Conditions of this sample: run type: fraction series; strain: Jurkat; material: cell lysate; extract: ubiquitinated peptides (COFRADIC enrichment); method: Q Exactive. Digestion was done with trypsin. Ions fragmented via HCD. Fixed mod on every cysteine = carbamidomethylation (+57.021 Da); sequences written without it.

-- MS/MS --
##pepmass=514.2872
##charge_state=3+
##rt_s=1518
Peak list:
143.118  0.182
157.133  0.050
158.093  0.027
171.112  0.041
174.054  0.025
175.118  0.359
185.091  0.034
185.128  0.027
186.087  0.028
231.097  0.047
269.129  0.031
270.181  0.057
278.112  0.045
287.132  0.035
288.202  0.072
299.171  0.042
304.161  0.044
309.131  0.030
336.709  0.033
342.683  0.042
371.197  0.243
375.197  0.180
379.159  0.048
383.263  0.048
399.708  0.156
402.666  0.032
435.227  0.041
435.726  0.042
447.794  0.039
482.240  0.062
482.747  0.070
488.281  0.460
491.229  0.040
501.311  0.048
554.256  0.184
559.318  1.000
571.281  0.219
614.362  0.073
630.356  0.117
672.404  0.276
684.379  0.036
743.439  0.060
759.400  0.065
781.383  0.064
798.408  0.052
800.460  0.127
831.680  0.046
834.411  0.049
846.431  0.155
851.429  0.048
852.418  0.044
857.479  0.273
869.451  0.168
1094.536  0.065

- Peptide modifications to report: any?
  Yes, as follows: acetylation on the N-terminus.

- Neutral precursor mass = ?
  The neutral mass is 1539.840 Da, from (m/z − 1.00728) × 3.

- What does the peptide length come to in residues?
  16 residues.

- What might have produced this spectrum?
  [Acetyl]-NKGSAALGGALALAER
Reliability: near certain
Runners-up: none

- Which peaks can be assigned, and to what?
  internal LG-CO (143.118), internal AL-CO (157.133), y1-NH3 (158.093), internal LG (171.112), y1 (175.118), internal AL (185.128), internal GGA (186.087), y2-NH3 (287.132), internal ALGG (299.171), y2 (304.161), y6^2 (336.709), b7^2 (342.683), b8^2 (371.197), y3 (375.197), b9^2 (399.708), b10^2 (435.227), b10^2 iso1 (435.726), y4 (488.281), b6-NH3 (554.256), y5 (559.318), b6 (571.281), y6 (672.404), y7 (743.439), b9-NH3 (781.383), b9 (798.408), y8 (800.460), b10-H2O (851.429), b10-NH3 (852.418), y9 (857.479), b10 (869.451)